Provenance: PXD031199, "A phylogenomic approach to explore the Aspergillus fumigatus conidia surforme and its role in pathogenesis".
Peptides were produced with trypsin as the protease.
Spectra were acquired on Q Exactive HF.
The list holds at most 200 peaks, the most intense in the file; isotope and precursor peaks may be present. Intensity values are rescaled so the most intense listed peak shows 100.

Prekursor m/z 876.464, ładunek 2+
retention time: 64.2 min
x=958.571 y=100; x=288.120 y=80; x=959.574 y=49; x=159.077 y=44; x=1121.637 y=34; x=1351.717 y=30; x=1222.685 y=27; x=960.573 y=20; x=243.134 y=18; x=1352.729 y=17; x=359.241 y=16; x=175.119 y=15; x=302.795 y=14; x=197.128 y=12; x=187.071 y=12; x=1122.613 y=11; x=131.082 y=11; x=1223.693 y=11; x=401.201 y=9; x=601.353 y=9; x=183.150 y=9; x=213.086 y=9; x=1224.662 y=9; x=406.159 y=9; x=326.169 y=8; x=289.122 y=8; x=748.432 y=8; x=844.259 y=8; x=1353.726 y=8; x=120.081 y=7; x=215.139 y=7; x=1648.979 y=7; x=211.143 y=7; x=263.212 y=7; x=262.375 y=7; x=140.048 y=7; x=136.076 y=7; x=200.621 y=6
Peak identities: 120.081 immonium F | 131.082 a2 | 136.076 immonium Y | 159.077 b2 | 175.119 y1 | 183.150 internal PL-CO | 187.071 internal GE | 211.143 internal PL | 215.139 internal EI-CO | 243.134 internal EI | 288.120 b3 | 289.122 b3 13C | 359.241 y3 | 401.201 b4 | 748.432 y6 | 958.571 y8 | 959.574 y8 13C | 960.573 y8 13C2 | 1121.637 y9 | 1222.685 y10 | 1223.693 y10 13C | 1351.717 y11 | 1352.729 y11 13C | 1353.726 y11 13C2
Shortlist:
  TGEIETYPLFLEAIR - 0.99
Modifications: none
Formula: C81H126N18O25
Theoretical neutral mass: 1750.9142 Da
Share of listed intensity explained: 82%
Backbone bonds with an ion: 9 of 14
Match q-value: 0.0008
Observed mass: 1750.913 Da